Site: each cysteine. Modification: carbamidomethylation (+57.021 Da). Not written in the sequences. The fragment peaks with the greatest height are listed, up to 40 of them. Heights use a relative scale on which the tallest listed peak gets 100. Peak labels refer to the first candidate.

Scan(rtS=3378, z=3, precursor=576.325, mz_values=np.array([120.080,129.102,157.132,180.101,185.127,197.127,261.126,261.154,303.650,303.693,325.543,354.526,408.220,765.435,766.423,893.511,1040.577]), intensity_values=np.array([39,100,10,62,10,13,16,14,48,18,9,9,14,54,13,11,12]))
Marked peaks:
imm(F): 120.08
y1-H2O+: 129.10
b2-CH4SO+: 197.13
b2+: 261.13
y2+: 261.15
y3+: 408.22
y6+: 765.44
y7+: 893.51
y8+: 1040.58
Interpretation: LM(ox)ALELFKPFIFNK
Match confidence: 90%
Lower-ranked matches: none
Modifications: oxidation on M2
Chemical formula: C85H131N17O19S
Calculated mass: 1725.9528 Da
Matched intensity: 60%

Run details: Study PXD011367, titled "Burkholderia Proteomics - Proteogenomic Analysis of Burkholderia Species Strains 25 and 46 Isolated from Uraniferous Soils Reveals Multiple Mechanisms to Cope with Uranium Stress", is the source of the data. Species of origin: Burkholderia sp. H5.7(2011). Experimental condition: strain: SRS-46; genome: SAMN08567954; material: cells; treatment: uranyl nitrate; dose: 1000 µM uranium; time: 1 day; medium: 4 M medium with 0.04% yeast extract. Proteolytic enzyme: trypsin. Instrument for these spectra: Q Exactive.